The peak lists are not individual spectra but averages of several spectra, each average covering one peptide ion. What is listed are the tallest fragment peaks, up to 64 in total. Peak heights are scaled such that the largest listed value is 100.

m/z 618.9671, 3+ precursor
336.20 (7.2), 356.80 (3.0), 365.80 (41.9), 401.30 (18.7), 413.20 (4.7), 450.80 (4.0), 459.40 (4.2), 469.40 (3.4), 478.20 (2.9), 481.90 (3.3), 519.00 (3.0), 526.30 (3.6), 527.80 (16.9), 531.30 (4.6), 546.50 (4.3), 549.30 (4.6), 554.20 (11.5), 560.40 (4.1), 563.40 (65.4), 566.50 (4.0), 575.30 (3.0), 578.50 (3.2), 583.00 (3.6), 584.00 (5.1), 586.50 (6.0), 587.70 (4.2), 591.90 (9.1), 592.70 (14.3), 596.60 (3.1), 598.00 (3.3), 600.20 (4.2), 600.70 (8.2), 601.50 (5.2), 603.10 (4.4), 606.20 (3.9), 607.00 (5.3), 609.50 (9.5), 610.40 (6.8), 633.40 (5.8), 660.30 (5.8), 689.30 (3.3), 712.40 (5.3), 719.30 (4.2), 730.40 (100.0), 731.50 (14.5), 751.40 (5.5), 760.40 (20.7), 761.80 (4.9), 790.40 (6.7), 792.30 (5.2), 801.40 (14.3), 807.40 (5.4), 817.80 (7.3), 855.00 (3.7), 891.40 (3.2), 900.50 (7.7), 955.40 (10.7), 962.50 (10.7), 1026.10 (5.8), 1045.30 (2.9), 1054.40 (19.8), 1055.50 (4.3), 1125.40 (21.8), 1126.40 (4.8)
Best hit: GYDPGSNTYVAPSSVNVK [99%]
Molecular formula: C81H123N21O29
Calculated monoisotopic mass: 1853.8796 Da
Explained intensity: 65%
Organism: Schizosaccharomyces pombe
Order not shown by the fragments: G1-D3, P4-N7, V15-K18
Annotation: 336.20 -> b3, 365.80 -> y7^2, 401.30 -> y8^2, 450.80 -> y9^2, 459.40 -> y4, 478.20 -> b9^2, 527.80 -> b10^2, 554.20 -> b11-18^2, 563.40 -> b11^2, 583.00 -> y11^2, 633.40 -> y6, 730.40 -> y7, 731.50 -> y7 iso1, 760.40 -> y15^2, 792.30 -> b8, 801.40 -> y8, 900.50 -> y9, 955.40 -> b9, 1054.40 -> b10, 1055.50 -> b10 iso1, 1125.40 -> b11, 1126.40 -> b11 iso1

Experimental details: organism=Schizosaccharomyces pombe. How were the ions fragmented? By CID. Fragment masses are of low resolution, good to about 0.5 m/z.